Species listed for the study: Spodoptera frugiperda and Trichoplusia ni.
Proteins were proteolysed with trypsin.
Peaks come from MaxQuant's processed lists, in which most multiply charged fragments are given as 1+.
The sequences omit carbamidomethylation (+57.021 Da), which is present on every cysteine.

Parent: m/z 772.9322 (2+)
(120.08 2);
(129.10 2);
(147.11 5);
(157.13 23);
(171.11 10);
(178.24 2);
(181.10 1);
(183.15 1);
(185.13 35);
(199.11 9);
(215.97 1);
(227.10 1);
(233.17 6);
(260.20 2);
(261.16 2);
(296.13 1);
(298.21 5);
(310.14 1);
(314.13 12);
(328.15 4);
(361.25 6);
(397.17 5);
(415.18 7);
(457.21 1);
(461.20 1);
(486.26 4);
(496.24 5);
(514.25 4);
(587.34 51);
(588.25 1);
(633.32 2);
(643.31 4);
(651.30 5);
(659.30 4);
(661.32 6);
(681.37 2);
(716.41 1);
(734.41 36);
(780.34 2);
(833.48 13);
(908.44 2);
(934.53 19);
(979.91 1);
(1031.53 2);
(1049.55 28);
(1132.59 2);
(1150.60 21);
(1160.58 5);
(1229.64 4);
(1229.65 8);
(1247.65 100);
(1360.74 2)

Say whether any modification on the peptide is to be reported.
No.

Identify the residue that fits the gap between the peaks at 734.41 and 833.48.
Gap 99.07: valine (V), residue mass 99.07.

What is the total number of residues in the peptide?
Length: 14 residues.

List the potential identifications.
#1 ALLPTDTVFPETLK | very strong, 99%

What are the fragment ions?
y_11 at 1247.65, y_5 at 587.34, y_6 at 734.41, b_2 at 185.13, y_9 at 1049.55, a_2 at 157.13, y_10 at 1150.60, y_8 at 934.53, y_7 at 833.48, internal PTD at 314.13, internal PT-28 at 171.11, internal PT at 199.11, internal PTDT at 415.18, internal PTDTVF at 661.32, y_3 at 361.25, y_1 at 147.11, b_3 at 298.21, internal PTDTV at 514.25, y_11-18 at 1229.64, internal PET at 328.15, F immonium at 120.08, y_2 at 260.20, y_10-18 at 1132.59, y_9-18 at 1031.53, y_1-18 at 129.10, y_12 at 1360.74, internal PET-18 at 310.14, internal PTD-18 at 296.13, internal PT-18 at 181.10, internal PE at 227.10